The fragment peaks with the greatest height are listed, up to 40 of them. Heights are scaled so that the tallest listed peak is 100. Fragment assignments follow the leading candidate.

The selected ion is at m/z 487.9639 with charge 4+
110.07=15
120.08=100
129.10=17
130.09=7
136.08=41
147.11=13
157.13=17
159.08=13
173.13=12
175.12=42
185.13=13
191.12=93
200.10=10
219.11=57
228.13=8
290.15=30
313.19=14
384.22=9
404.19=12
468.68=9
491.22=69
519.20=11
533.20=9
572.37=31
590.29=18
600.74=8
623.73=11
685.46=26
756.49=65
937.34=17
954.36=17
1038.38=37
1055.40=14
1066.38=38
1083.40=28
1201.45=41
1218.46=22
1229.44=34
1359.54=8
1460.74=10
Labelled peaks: 175.12 -> y1 | 290.15 -> y2 | 404.19 -> y3 | 491.22 -> y4 | 590.29 -> y5 | 954.36 -> b8 | 1083.40 -> b9 | 1359.54 -> b11 | 1066.38 -> b9-NH3 | 1229.44 -> b10-NH3 | 1055.40 -> a9 | 228.13 -> internal LN | 120.08 -> immonium F | 136.08 -> immonium Y
Match: QLNSDPFNEYLVSNDR, carrying a calcium ion in place of two protons (+37.947 Da) at an undetermined site (40%)
Precursor neutral mass: 1947.826 Da

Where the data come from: Enzyme used for proteolysis: trypsin. Acquisition was done on Q Exactive. Fragment peaks have been charge-reduced to 1+ wherever their charge could be determined.